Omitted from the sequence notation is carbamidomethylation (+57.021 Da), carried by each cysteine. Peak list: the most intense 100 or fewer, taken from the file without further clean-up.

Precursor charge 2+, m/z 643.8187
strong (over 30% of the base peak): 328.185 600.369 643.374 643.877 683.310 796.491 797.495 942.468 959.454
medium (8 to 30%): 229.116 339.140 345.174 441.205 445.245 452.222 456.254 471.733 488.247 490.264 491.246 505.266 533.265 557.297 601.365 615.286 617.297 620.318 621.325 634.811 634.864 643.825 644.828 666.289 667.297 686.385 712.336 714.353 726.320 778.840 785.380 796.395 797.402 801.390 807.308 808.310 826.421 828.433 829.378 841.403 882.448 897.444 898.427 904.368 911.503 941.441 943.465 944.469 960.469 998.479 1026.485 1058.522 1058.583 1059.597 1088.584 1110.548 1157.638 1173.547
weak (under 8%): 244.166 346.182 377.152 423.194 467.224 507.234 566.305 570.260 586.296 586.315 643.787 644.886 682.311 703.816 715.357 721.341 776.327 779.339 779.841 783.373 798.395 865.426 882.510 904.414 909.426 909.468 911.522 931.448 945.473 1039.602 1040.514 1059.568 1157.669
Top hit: LDVYLSHNPAGT
Posterior probability: 99%
Modifications: none
Molecular formula: C57H87N15O19
Calculated mass: 1285.6303 Da
Matched intensity: 34%
Backbone bonds with an ion: 8 of 11
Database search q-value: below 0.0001
Measured neutral mass: 1285.623 Da
Cleavage: one end was not made by the enzyme
Order not fixed by the main ion series: S6-H7, P9-A10, G11-T12
Ions assigned:
- b8, 942.47
- y7, 683.31
- y9, 959.45
- b3, 328.19
- b8 M+1, 943.47
- y8, 796.40
- b8++, 471.73
- b4, 491.25
- int. SHN, 339.14
- parent-H2O++, 634.81
- b10, 1110.55
- y10, 1058.52
- y4, 345.17
- b2, 229.12
- b7, 828.43
- y9-H2O, 941.44
- b8 M+2, 944.47
- y8 M+1, 797.40
- y7-NH3, 666.29
- int. LSHN, 452.22
- y11, 1173.55
- y5-H2O, 441.21
- b8 M+3, 945.47
- y10-H2O, 1040.51
- b5-H2O, 586.32

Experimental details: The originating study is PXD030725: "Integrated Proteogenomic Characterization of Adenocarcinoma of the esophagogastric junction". The material is from Homo sapiens. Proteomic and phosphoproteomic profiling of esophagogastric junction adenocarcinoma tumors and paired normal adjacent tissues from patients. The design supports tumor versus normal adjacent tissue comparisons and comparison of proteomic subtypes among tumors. Conditions of this sample: material: esophagogastric junction tissue. For digestion, trypsin was used. Mass spectrometer: autoflex.